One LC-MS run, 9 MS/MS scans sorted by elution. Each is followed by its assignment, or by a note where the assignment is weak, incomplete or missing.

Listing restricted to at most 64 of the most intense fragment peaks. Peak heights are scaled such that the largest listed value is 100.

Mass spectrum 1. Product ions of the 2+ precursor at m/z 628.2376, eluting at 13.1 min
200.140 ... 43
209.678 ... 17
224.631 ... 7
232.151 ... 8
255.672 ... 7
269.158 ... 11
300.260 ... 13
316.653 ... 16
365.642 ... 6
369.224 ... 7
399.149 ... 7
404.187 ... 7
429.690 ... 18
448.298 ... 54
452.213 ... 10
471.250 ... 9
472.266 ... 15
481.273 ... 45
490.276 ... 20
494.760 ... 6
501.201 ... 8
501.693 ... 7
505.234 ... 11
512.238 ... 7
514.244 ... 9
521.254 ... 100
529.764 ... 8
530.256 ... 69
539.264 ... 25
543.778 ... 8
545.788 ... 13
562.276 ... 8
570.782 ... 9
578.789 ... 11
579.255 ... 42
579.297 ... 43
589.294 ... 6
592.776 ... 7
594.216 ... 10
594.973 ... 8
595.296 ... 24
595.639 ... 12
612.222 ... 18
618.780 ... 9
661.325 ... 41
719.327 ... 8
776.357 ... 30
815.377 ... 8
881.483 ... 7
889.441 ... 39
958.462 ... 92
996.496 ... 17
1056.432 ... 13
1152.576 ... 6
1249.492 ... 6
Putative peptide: QSSC[+57.0215]LS[+79.9663]LLS[+79.9663]T [outside chance]; else QSSC[+57.0215]LSLLS[+79.9663]T[+79.9663] [outside chance]; else QSS[+79.9663]C[+57.0215]LSLLS[+79.9663]T [outside chance]; else QSS[+79.9663]C[+57.0215]LS[+79.9663]LLST [outside chance]
Peaks accounted for (top candidate): 579.255 = precursor-H3PO4^2

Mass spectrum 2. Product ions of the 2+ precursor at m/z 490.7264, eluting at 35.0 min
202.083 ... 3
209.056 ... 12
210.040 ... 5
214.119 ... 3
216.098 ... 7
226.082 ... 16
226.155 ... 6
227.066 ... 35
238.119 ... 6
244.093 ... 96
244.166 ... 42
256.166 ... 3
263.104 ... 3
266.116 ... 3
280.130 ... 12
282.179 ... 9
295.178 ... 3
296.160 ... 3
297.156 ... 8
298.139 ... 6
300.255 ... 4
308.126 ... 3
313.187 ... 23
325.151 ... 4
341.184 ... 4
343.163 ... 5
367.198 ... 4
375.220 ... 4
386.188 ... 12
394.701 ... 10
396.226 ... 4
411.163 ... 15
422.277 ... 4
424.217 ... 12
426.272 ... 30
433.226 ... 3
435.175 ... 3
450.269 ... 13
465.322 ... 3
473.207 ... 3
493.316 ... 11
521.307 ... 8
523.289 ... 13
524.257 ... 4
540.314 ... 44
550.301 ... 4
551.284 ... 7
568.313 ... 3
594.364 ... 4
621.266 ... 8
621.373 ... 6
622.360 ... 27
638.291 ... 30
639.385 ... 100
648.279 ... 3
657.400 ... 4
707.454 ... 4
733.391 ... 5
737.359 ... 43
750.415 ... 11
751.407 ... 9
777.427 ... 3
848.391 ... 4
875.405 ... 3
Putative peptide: DQVNLS[+79.9663]PK [secure]
Peaks accounted for: 214.119 = internal VN, 216.098 = a2, 226.082 = b2-H2O, 226.155 = y2-H2O, 227.066 = b2-NH3, 244.093 = b2, 244.166 = y2, 313.187 = y3-H3PO4, 325.151 = b3-H2O, 343.163 = b3, 411.163 = y3, 426.272 = y4-H3PO4, 540.314 = y5-H3PO4, 621.266 = y5-NH3, 638.291 = y5, 639.385 = y6-H3PO4, 737.359 = y6, 848.391 = y7-NH3

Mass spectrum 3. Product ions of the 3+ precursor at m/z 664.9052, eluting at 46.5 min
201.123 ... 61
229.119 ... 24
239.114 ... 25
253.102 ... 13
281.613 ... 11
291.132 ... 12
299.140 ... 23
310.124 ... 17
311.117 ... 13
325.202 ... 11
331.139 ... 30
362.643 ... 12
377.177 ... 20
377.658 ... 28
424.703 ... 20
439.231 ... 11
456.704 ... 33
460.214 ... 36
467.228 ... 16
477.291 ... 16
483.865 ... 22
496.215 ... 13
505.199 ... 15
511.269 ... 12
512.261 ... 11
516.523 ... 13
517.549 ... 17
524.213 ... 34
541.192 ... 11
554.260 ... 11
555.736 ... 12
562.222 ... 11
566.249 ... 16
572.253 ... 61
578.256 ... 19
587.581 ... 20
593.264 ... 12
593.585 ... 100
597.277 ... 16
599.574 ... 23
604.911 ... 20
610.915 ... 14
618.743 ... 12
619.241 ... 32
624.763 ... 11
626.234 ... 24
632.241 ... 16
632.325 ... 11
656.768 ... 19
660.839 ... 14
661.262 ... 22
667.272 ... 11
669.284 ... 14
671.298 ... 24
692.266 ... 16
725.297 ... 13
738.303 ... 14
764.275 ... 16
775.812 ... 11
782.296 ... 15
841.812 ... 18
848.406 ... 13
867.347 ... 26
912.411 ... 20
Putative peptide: DLTHSDSES[+79.9663]S[+79.9663]LHM[+15.9949]SDR [uncertain]; else DLTHSDS[+79.9663]ESS[+79.9663]LHM[+15.9949]SDR [outside chance]; else DLTHSDS[+79.9663]ES[+79.9663]SLHM[+15.9949]SDR [outside chance]
Peaks accounted for (top candidate): 201.123 = a2, 229.119 = b2, 299.140 = y5-CH4SO^2, 331.139 = y5^2, 377.177 = y3, 439.231 = a4, 460.214 = y4-CH4SO, 467.228 = b4, 524.213 = y4, 554.260 = b5, 597.277 = y5-CH4SO, 632.241 = precursor-H3PO4^3, 669.284 = b6, 738.303 = b7-H2O, 867.347 = b8-H2O

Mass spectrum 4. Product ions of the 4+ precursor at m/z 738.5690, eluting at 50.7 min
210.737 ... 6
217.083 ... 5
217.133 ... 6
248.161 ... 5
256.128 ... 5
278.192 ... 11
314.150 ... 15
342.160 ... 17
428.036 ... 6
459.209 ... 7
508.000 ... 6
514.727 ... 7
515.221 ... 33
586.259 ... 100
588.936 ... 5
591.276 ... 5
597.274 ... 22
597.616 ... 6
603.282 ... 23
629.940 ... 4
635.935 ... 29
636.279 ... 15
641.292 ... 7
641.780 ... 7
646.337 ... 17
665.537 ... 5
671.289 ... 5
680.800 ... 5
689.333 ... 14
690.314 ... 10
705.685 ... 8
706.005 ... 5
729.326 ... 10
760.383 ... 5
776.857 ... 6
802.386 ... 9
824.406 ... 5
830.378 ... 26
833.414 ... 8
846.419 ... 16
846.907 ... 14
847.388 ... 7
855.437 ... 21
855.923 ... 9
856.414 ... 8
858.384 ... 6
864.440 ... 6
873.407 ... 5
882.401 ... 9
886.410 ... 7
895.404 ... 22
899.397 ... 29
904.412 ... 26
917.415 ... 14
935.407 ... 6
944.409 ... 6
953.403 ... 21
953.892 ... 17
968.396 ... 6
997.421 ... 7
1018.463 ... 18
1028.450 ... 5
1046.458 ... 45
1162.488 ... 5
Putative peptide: RGEGDAPFSEPGTTS[+79.9663]TQRPSS[+79.9663]PETATK [outside chance]; else RGEGDAPFSEPGTT[+79.9663]STQRPSS[+79.9663]PETATK [outside chance]; else RGEGDAPFSEPGTTST[+79.9663]QRPSS[+79.9663]PETATK [outside chance]; else RGEGDAPFSEPGTTS[+79.9663]TQRPS[+79.9663]SPETATK [outside chance]
Peaks accounted for (top candidate): 217.083 = internal SE, 248.161 = y2, 256.128 = internal PGT, 342.160 = b7^2, 459.209 = b9^2, 514.727 = b10-H2O^2, 515.221 = b5, 586.259 = b6, 635.935 = y17^3, 641.292 = y11^2, 646.337 = y6, 776.857 = y14-H3PO4^2, 802.386 = y8-H3PO4, 830.378 = b8, 899.397 = b9-H2O, 904.412 = y17-H3PO4^2, 917.415 = b9, 944.409 = y17-H2O^2, 953.403 = y17^2, 997.421 = y9, 1018.463 = a10, 1028.450 = b10-H2O, 1046.458 = b10

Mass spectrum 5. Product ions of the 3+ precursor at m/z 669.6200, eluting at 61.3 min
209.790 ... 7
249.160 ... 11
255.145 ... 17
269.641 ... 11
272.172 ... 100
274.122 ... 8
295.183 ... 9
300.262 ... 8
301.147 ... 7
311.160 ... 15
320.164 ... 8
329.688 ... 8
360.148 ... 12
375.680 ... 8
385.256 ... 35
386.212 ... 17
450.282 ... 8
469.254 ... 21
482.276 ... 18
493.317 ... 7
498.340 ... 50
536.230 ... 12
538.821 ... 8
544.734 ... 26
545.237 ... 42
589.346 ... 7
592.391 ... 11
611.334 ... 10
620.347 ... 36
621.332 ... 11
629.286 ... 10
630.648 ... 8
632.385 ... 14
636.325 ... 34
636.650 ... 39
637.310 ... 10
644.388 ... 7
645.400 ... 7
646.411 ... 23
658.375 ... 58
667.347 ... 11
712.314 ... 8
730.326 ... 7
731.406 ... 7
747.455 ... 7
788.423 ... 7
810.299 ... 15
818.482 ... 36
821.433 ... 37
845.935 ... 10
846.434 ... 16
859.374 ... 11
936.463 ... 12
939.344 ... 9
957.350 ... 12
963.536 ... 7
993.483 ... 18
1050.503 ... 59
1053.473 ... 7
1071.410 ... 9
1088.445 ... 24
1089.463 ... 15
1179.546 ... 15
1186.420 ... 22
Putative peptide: RTQT[+79.9663]C[+57.0215]TEGGDYC[+57.0215]LIPR [probable]; else RT[+79.9663]QTC[+57.0215]TEGGDYC[+57.0215]LIPR [outside chance]
Peaks accounted for (top candidate): 255.145 = y2-NH3, 272.172 = y2, 274.122 = internal C[+57.0215]L, 329.688 = y5^2, 385.256 = y3, 386.212 = b3, 469.254 = b4-H3PO4, 498.340 = y4, 629.286 = b5-H3PO4, 658.375 = y5, 730.326 = b6-H3PO4, 810.299 = b6-H2O, 821.433 = y6, 859.374 = b7-H3PO4, 936.463 = y7, 939.344 = b7-H2O, 957.350 = b7, 993.483 = y8, 1050.503 = y9, 1088.445 = b10-H3PO4, 1179.546 = y10, 1186.420 = b10

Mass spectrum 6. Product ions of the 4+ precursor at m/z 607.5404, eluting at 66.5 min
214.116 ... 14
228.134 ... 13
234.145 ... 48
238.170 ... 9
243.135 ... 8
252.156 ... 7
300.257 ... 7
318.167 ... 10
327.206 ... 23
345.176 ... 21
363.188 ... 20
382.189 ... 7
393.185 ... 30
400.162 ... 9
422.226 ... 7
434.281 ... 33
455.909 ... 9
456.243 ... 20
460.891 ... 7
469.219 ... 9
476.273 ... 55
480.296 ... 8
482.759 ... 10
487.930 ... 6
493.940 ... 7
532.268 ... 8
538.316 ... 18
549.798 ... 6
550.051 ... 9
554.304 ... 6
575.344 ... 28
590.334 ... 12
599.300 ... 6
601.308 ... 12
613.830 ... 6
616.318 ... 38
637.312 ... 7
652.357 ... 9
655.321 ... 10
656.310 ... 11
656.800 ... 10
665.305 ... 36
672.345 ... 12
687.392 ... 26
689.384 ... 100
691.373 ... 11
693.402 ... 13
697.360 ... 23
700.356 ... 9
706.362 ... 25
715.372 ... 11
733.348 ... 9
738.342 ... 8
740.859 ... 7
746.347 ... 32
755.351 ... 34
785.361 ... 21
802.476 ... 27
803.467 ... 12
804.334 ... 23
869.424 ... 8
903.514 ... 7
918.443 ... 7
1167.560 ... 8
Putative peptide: GRLPNNSS[+79.9663]RPST[+79.9663]PTINVLESK [outside chance]; else GRLPNNS[+79.9663]SRPST[+79.9663]PTINVLESK [outside chance]; else GRLPNNSS[+79.9663]RPS[+79.9663]TPTINVLESK [outside chance]; else GRLPNNS[+79.9663]SRPS[+79.9663]TPTINVLESK [outside chance]
Peaks accounted for (top candidate): 228.134 = internal IN, 234.145 = y2, 243.135 = internal LE, 318.167 = b6-NH3^2, 327.206 = internal INV, 345.176 = y3-H2O, 363.188 = y3, 456.243 = internal NVLE, 476.273 = y4, 482.759 = b9-H3PO4^2, 538.316 = b5, 575.344 = y5, 652.357 = b6, 665.305 = b12-H3PO4^2, 672.345 = y6-NH3, 689.384 = y6, 802.476 = y7, 804.334 = b14-H2O^2, 903.514 = y8

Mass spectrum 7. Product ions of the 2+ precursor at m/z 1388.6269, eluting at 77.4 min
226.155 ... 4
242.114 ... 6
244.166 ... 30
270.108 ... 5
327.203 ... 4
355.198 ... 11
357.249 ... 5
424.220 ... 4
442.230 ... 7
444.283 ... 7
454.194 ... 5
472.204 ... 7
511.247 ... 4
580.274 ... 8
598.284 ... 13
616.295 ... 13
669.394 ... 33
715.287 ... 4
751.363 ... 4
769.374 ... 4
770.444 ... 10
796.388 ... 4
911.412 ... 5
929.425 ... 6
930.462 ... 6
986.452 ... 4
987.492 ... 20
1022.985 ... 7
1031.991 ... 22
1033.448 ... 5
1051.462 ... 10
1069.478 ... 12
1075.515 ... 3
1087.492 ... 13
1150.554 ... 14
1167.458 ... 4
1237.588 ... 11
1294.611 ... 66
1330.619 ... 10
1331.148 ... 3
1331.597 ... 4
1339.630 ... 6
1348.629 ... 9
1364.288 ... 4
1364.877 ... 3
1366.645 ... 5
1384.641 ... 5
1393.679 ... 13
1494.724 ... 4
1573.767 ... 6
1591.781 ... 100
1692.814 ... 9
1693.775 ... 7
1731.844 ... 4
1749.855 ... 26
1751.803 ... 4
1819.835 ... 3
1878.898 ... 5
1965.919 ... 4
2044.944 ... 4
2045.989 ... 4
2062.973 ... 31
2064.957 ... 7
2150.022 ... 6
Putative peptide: TAS[+79.9663]ISSSPSEGTPTVGSYGC[+57.0215]TPQSLPK [outside chance]; else TASIS[+79.9663]SSPSEGTPTVGSYGC[+57.0215]TPQSLPK [outside chance]; else TASISSS[+79.9663]PSEGTPTVGSYGC[+57.0215]TPQSLPK [outside chance]; else TASISS[+79.9663]SPSEGTPTVGSYGC[+57.0215]TPQSLPK [outside chance]
Peaks accounted for (top candidate): 226.155 = y2-H2O, 242.114 = b3-H3PO4, 244.166 = y2, 355.198 = b4-H3PO4, 357.249 = y3, 442.230 = b5-H3PO4, 444.283 = y4, 472.204 = internal PSEGT, 616.295 = b7-H3PO4, 669.394 = y6, 770.444 = y7, 796.388 = y15^2, 929.425 = b10-H3PO4, 930.462 = y8, 986.452 = b11-H3PO4, 987.492 = y9, 1022.985 = y20-H2O^2, 1031.991 = y20^2, 1075.515 = y21^2, 1087.492 = b12-H3PO4, 1150.554 = y10, 1167.458 = b12-H2O, 1237.588 = y11, 1294.611 = y12, 1339.630 = precursor-H3PO4^2, 1393.679 = y13, 1494.724 = y14, 1573.767 = y15-H2O, 1591.781 = y15, 1692.814 = y16, 1731.844 = y17-H2O, 1749.855 = y17, 1878.898 = y18, 1965.919 = y19, 2044.944 = y20-H2O, 2062.973 = y20, 2150.022 = y21

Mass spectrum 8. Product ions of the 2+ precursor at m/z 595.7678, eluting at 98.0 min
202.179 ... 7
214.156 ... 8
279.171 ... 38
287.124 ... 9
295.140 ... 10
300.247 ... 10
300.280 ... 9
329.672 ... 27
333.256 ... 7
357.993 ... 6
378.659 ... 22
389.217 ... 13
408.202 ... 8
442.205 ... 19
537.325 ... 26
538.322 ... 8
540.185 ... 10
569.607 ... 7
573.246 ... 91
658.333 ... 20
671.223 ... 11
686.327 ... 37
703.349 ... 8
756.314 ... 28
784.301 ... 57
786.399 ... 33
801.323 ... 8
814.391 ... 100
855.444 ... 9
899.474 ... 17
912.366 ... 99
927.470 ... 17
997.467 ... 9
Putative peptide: SRES[+79.9663]MIQLF [uncertain]; else S[+79.9663]RESMIQLF [outside chance]
Peaks accounted for (top candidate): 279.171 = y2, 287.124 = b5-H3PO4^2, 389.217 = y3-H2O, 442.205 = b4-H3PO4, 540.185 = b4, 573.246 = b5-H3PO4, 671.223 = b5, 686.327 = b6-H3PO4, 756.314 = a6, 784.301 = b6, 801.323 = y6-NH3, 814.391 = b7-H3PO4, 912.366 = b7, 927.470 = b8-H3PO4

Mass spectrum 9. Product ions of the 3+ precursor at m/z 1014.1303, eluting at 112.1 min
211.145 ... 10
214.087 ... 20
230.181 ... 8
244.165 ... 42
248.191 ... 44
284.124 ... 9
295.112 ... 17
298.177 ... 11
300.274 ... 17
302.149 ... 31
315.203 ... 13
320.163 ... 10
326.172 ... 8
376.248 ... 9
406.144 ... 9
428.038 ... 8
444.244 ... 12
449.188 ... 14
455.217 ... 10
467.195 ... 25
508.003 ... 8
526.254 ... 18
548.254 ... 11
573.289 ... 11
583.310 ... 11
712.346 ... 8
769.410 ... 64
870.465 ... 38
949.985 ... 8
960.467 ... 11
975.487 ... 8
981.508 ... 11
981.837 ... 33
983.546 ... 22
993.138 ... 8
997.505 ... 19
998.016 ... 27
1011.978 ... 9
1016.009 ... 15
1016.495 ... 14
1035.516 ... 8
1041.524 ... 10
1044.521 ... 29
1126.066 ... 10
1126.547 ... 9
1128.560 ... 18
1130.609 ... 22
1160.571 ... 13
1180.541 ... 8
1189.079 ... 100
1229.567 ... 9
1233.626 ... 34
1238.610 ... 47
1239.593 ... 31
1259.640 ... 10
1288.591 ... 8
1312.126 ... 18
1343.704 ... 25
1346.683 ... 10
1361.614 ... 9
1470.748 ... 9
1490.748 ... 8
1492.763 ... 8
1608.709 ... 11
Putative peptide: ATFM[+15.9949]VGS[+79.9663]YGPRPEEYEFLTPVEEAPK [secure]
Peaks accounted for: 244.165 = y2, 295.112 = internal FM[+15.9949], 298.177 = y3-NH3, 302.149 = b3-H2O, 315.203 = y3, 320.163 = b3, 326.172 = internal PVE, 444.244 = y4, 449.188 = b4-H2O, 455.217 = internal PVEE, 467.195 = b4, 526.254 = internal PVEEA, 548.254 = b5-H2O, 573.289 = y5, 769.410 = y7, 870.465 = y8, 983.546 = y9, 1016.009 = y17^2, 1035.516 = y18-H2O^2, 1044.521 = y18^2, 1126.066 = y19^2, 1130.609 = y10, 1160.571 = y20-H3PO4^2, 1189.079 = y21-H3PO4^2, 1229.567 = y21-NH3^2, 1238.610 = y22-H3PO4^2, 1259.640 = y11, 1312.126 = y23-H3PO4^2

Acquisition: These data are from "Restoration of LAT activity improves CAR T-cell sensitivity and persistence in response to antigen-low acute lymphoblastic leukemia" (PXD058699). The sample comes from Homo sapiens. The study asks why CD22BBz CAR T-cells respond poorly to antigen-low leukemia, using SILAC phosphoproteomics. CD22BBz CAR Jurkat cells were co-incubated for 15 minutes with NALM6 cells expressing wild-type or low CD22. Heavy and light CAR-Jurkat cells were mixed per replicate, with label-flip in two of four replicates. Experimental condition: strain: Jurkat (CD22BBz CAR clone) co-incubated with NALM6; material: cells; time: 15 min co-incubation; extract: phosphopeptides (TiO2 and Fe-NTA enrichment); fraction: high pH fraction 5. The proteins were cleaved with trypsin. Tandem mass spectra were obtained on Q Exactive HF-X by means of HCD fragmentation.